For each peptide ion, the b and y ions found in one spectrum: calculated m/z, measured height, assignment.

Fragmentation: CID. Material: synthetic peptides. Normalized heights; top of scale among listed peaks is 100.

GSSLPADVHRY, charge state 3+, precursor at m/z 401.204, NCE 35
```text
287.658 : 31 [y4++]
345.177 : 4 [b4]
429.217 : 81 [y7++]
485.759 : 12 [y8++]
529.275 : 100 [y9++]
```

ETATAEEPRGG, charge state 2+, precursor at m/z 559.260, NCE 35
```text
231.098 : 4 [b2]
289.162 : 2 [y3]
302.135 : 6 [b3]
358.172 : 1 [y7++]
386.215 : 100 [y4]
403.182 : 7 [b4]
408.696 : 9 [y8++]
444.215 : 13 [y9++]
474.219 : 28 [b5]
493.233 : 7 [b9++]
494.738 : 7 [y10++]
515.257 : 78 [y5]
521.744 : 22 [b10++]
603.262 : 10 [b6]
644.300 : 85 [y6]
715.337 : 63 [y7]
732.305 : 18 [b7]
816.385 : 19 [y8]
887.422 : 15 [y9]
```

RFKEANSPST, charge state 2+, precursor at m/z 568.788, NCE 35
```text
207.098 : 1 [y2]
304.150 : 63 [y3]
373.701 : 3 [b6++]
391.182 : 18 [y4]
417.217 : 3 [b7++]
432.272 : 18 [b3]
465.743 : 25 [b8++]
490.738 : 41 [y9++]
505.225 : 16 [y5]
509.259 : 87 [b9++]
561.314 : 12 [b4]
632.352 : 12 [b5]
705.305 : 6 [y7]
746.394 : 34 [b6]
833.400 : 100 [y8]
930.479 : 1 [b8]
980.468 : 3 [y9]
```

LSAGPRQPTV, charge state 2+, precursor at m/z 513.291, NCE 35
```text
201.123 : 11 [b2]
219.134 : 3 [y2]
272.160 : 2 [b3]
316.187 : 35 [y3]
329.182 : 14 [b4]
349.203 : 3 [y6++]
355.701 : 4 [b7++]
377.714 : 11 [y7++]
404.227 : 22 [b8++]
413.233 : 88 [y8++]
426.235 : 2 [b5]
444.245 : 5 [y4]
454.751 : 100 [b9++]
456.749 : 14 [y9++]
582.336 : 8 [b6]
600.346 : 1 [y5]
697.399 : 49 [y6]
710.394 : 56 [b7]
754.421 : 36 [y7]
807.447 : 1 [b8]
825.458 : 27 [y8]
908.495 : 5 [b9]
912.490 : 7 [y9]
```

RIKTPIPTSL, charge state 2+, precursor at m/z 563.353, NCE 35
```text
219.134 : 4 [y2]
320.182 : 2 [y3]
355.240 : 2 [b6++]
398.287 : 6 [b3]
403.766 : 3 [b7++]
417.234 : 55 [y4]
454.290 : 8 [b8++]
485.303 : 2 [y9++]
497.806 : 12 [b9++]
499.335 : 8 [b4]
530.318 : 2 [y5]
596.388 : 1 [b5]
627.371 : 4 [y6]
709.472 : 100 [b6]
728.419 : 4 [y7]
806.525 : 1 [b7]
856.514 : 1 [y8]
907.572 : 1 [b8]
969.598 : 1 [y9]
```

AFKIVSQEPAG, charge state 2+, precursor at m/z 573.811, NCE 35
```text
219.113 : 1 [b2]
244.129 : 33 [y3]
347.208 : 5 [b3]
373.172 : 33 [y4]
452.250 : 3 [b8++]
460.292 : 10 [b4]
464.759 : 1 [y9++]
501.230 : 21 [y5]
536.295 : 62 [b10++]
538.293 : 4 [y10++]
559.360 : 100 [b5]
588.262 : 54 [y6]
646.392 : 7 [b6]
687.331 : 8 [y7]
774.451 : 47 [b7]
800.415 : 16 [y8]
903.493 : 37 [b8]
928.510 : 5 [y9]
```

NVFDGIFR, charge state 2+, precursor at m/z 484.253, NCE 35
```text
214.119 : 25 [b2]
322.187 : 3 [y2]
361.187 : 7 [b3]
427.232 : 2 [y7++]
476.214 : 4 [b4]
492.293 : 5 [y4]
607.320 : 12 [y5]
646.320 : 2 [b6]
754.388 : 100 [y6]
```

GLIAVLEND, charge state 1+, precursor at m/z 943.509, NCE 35
```text
284.197 : 3 [b3]
355.234 : 8 [b4]
454.302 : 49 [b5]
490.214 : 8 [y4]
567.386 : 56 [b6]
589.283 : 18 [y5]
660.320 : 20 [y6]
696.429 : 100 [b7]
773.404 : 10 [y7]
810.472 : 76 [b8]
886.488 : 6 [y8]
```

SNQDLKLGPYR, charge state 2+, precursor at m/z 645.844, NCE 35
```text
202.082 : 3 [b2]
330.141 : 3 [b3]
338.182 : 1 [y2]
423.763 : 2 [y7++]
428.730 : 9 [b8++]
435.235 : 15 [y3]
445.168 : 17 [b4]
481.277 : 2 [y8++]
492.257 : 100 [y4]
545.306 : 16 [y9++]
558.252 : 18 [b5]
602.328 : 11 [y10++]
605.341 : 84 [y5]
686.347 : 3 [b6]
733.436 : 45 [y6]
799.431 : 32 [b7]
846.520 : 45 [y7]
856.452 : 5 [b8]
961.547 : 26 [y8]
1089.605 : 7 [y9]
1116.568 : 3 [b10]
```

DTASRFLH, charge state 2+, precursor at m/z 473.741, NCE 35
```text
156.077 : 38 [y1]
217.082 : 6 [b2]
269.161 : 5 [y2]
288.119 : 6 [b3]
330.185 : 4 [y5++]
339.664 : 1 [b6++]
365.703 : 24 [y6++]
375.151 : 1 [b4]
396.206 : 1 [b7++]
416.229 : 62 [y3]
531.252 : 6 [b5]
572.330 : 5 [y4]
659.362 : 30 [y5]
678.321 : 8 [b6]
730.399 : 23 [y6]
791.405 : 100 [b7]
```

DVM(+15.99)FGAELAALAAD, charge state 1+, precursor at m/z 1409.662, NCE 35
```text
879.392 : 2 [b8]
950.429 : 9 [b9]
1021.466 : 22 [b10]
1134.550 : 56 [b11]
1205.587 : 100 [b12]
1276.624 : 85 [b13]
```

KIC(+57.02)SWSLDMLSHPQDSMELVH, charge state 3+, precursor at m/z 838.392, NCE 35
```text
368.229 : 2 [y3]
497.272 : 1 [y4]
528.245 : 6 [y9++]
596.774 : 3 [y10++]
617.802 : 1 [b10++]
640.290 : 4 [y11++]
661.318 : 1 [b11++]
675.328 : 6 [b5]
696.832 : 1 [y12++]
715.344 : 9 [y6]
729.847 : 8 [b12++]
762.360 : 16 [b6]
778.373 : 1 [b13++]
819.866 : 8 [y14++]
830.371 : 2 [y7]
842.403 : 1 [b14++]
875.444 : 2 [b7]
876.408 : 4 [y15++]
899.916 : 16 [b15++]
919.924 : 15 [y16++]
943.432 : 4 [b16++]
958.430 : 1 [y8]
990.471 : 11 [b8]
1008.952 : 5 [b17++]
1012.964 : 9 [y17++]
1055.483 : 34 [y9]
1056.480 : 28 [y18++]
1073.474 : 28 [b18++]
1121.512 : 10 [b9]
1130.016 : 46 [b19++]
1136.495 : 30 [y19++]
1179.550 : 100 [b20++]
1192.542 : 16 [y10]
1234.596 : 6 [b10]
1279.574 : 3 [y11]
1321.628 : 5 [b11]
1458.687 : 7 [b12]
1683.798 : 2 [b14]
```

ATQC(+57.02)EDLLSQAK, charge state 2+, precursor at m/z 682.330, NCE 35
```text
218.150 : 7 [y2]
301.151 : 2 [b3]
346.208 : 11 [y3]
433.241 : 100 [y4]
461.181 : 7 [b4]
546.325 : 33 [y5]
590.224 : 8 [b5]
596.287 : 90 [y10++]
646.811 : 17 [y11++]
659.409 : 17 [y6]
705.251 : 6 [b6]
774.436 : 30 [y7]
818.335 : 12 [b7]
903.478 : 31 [y8]
931.419 : 38 [b8]
1018.451 : 8 [b9]
1063.509 : 53 [y9]
1146.510 : 7 [b10]
1191.567 : 6 [y10]
1217.547 : 9 [b11]
```